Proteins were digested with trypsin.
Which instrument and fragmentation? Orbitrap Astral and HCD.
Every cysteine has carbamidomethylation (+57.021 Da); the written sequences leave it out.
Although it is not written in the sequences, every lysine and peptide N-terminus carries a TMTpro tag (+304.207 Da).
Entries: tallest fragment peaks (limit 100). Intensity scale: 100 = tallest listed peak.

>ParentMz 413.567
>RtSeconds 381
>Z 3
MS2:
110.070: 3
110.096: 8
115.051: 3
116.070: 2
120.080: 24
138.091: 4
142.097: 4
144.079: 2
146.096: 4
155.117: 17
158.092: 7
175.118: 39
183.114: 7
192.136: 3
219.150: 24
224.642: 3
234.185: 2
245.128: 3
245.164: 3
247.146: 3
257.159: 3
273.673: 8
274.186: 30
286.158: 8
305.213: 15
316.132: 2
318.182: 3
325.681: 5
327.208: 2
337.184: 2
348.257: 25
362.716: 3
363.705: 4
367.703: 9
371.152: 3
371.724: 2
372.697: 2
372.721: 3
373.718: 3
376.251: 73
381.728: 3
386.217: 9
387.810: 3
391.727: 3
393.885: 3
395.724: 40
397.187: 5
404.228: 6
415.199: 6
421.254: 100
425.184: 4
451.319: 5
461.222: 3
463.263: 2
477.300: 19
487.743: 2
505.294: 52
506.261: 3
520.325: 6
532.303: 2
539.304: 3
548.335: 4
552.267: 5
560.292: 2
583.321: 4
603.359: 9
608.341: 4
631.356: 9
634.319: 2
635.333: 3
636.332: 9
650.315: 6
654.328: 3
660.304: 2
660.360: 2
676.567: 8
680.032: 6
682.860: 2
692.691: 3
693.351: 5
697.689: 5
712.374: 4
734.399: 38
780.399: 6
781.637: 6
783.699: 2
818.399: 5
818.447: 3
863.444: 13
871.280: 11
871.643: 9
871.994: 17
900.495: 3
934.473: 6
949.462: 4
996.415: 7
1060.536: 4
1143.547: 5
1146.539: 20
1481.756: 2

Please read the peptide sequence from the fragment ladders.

For precursor m/z 413.567 and charge 3+: neutral mass 1237.679 Da.

y series read C-terminus first; origin at water plus a proton (19.018):
y1 175.118: +156.100 = R
y2 274.186: +99.068 = V
y3 421.254: +147.068 = F
y4 520.325: +99.071 = V
y5 603.359: +83.034 = T(-18.01)
y6 734.399: +131.040 = M
y7 863.444: +129.045 = E
Taking the last y ion from MH+ leaves 375.24 = A with the terminal +304.21

b ions read from the N-terminal end; the starting point is a proton (1.007):
b1 376.251: +375.244 = A with the terminal +304.21
b2 505.294: +129.043 = E
b3 636.332: +131.038 = M

The match is AEMT(-h2o)VFVR (calculated mass 1237.681 Da).

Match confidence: 0.90
What each peak is:
m/z 421.254: y3
m/z 376.251: b1
m/z 505.294: b2
m/z 175.118: y1
m/z 734.399: y6
m/z 274.186: y2
m/z 348.257: a1
m/z 120.080: F immonium
m/z 477.300: a2
m/z 155.117: int T(-h2o)V-CO
m/z 305.213: whole tag
m/z 863.444: y7
m/z 636.332: b3
m/z 603.359: y5
m/z 367.703: y6²⁺
m/z 158.092: y1-NH3
m/z 183.114: int T(-h2o)V
m/z 404.228: y3-NH3
m/z 520.325: y4
m/z 608.341: a3
m/z 257.159: y2-NH3
m/z 461.222: int MT(-h2o)VF